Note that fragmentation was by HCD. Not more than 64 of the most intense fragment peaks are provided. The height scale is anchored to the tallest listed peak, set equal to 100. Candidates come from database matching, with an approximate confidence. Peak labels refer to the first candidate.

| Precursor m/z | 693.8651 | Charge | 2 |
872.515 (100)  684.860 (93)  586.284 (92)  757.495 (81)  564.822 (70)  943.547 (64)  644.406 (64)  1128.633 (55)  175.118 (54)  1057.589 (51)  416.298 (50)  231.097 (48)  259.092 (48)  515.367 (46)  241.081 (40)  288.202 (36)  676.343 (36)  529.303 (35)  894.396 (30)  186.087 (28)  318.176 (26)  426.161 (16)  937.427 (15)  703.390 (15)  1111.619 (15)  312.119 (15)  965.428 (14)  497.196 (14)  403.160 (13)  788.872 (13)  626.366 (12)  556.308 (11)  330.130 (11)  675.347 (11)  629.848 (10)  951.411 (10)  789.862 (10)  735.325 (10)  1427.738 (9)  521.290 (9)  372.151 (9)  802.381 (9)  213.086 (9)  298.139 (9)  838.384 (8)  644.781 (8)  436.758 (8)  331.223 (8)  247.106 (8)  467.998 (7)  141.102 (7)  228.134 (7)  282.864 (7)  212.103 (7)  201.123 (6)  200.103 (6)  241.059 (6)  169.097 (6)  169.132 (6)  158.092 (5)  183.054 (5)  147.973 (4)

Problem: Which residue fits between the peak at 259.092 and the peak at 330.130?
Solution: The spacing comes out at 71.038. That corresponds to alanine (A), residue mass 71.037.

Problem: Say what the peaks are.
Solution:
175.12 → y1 +R
288.20 → y2 +I
416.30 → y3 +K
515.37 → y4 +V
644.41 → y5 +E
757.50 → y6 +L
872.52 → y7 +D
436.76 → y7++
943.55 → y8 +A
1057.59 → y9 +N
529.30 → y9++
1128.63 → y10 +A
564.82 → y10++
259.09 → b2 +EE
330.13 → b3 +A
158.09 → y1-NH3
1111.62 → y10-NH3
556.31 → y10-NH3++
241.08 → b2-H2O
312.12 → b3-H2O
426.16 → b4-H2O
497.20 → b5-H2O
231.10 → a2
684.86 → precursor-H2O++
186.09 → int. AN
372.15 → int. ANAD

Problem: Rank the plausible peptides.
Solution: EEANADLEVKIR
Probability correct: 99%

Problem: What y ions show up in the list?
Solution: y1, y2, y3, y4, y5, y6, y7, y8, y9 and y10.